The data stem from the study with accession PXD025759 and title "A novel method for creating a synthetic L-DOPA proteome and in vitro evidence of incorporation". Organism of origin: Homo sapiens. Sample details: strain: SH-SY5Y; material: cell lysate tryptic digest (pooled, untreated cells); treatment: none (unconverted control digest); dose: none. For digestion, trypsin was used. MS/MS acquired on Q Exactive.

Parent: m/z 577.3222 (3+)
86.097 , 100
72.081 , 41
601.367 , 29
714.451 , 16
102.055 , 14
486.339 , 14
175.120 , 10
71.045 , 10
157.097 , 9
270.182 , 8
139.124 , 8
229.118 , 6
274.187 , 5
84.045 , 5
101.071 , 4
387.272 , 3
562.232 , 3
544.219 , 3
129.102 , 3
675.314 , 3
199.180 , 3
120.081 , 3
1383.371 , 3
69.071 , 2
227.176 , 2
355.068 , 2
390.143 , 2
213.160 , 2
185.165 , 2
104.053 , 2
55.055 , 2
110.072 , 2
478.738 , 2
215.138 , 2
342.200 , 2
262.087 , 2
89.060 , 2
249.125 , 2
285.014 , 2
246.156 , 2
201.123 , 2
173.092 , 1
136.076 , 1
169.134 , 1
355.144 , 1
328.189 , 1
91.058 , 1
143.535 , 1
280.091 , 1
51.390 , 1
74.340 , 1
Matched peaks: 72.081 is imm(V) | 84.045 is imm(E-H2O) | 86.097 is imm(L/I) | 101.071 is imm(Q) | 102.055 is imm(E) | 173.092 is internal TA | 175.120 is y1 | 185.165 is internal LV-CO | 199.180 is internal IL-CO | 201.123 is internal VE-CO | 213.160 is internal LV | 227.176 is internal IL | 229.118 is internal VE | 262.087 is b2 | 274.187 is y2 | 328.189 is internal LDV | 342.200 is internal LVE | 387.272 is y3 | 390.143 is b3 | 486.339 is y4 | 544.219 is b5-H2O | 562.232 is b5 | 601.367 is y5 | 675.314 is b6 | 714.451 is y6
Interpretation: SC(pam)QTALVEILDVIVR
Estimated probability: 0.99
Alternatives: -
PTMs: propionamide on C2; Elemental formula: C75H132N20O24S; Precursor mass error: +0.2 ppm; Protein: Isoleucine--tRNA ligase, mitochondrial (IARS2, Q9NSE4); Position in protein: 818-832; Protein's organism: Homo sapiens; Precursor neutral mass: 1728.945 Da; Order not shown by the fragments: S1-C2, T4-A5, V7-I9